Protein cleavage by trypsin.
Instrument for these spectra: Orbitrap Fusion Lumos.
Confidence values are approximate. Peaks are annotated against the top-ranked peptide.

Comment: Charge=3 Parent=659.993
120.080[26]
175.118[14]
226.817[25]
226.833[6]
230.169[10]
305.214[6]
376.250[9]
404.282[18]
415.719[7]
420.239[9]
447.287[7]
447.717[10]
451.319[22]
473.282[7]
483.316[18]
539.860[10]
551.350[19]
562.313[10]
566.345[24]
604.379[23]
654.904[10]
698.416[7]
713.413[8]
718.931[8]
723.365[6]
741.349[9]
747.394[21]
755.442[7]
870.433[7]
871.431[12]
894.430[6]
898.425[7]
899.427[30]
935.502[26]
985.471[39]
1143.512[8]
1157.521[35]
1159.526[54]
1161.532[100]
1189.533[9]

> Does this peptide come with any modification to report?
Yes. To be listed: a TMTpro tag on the N-terminus and oxidation on M6.

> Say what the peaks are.
m/z 120.080: immonium F
m/z 175.118: y1
m/z 305.214: whole tag
m/z 376.250: b1
m/z 447.287: b2
m/z 562.313: b3
m/z 741.349: y7
m/z 747.394: b5
m/z 894.430: b6
m/z 985.471: y9

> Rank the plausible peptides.
[TMTpro]-AADGQM[Oxidation]VPFSAFSSSR
Match probability: 99%
Alternative assignments: none in contention

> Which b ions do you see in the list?
b1, b2, b3, b5 and b6.

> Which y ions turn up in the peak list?
y1, y7 and y9.

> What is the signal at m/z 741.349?
It is y7 at m/z 741.349: the last 7 residues (SAFSSSR), charge 1+.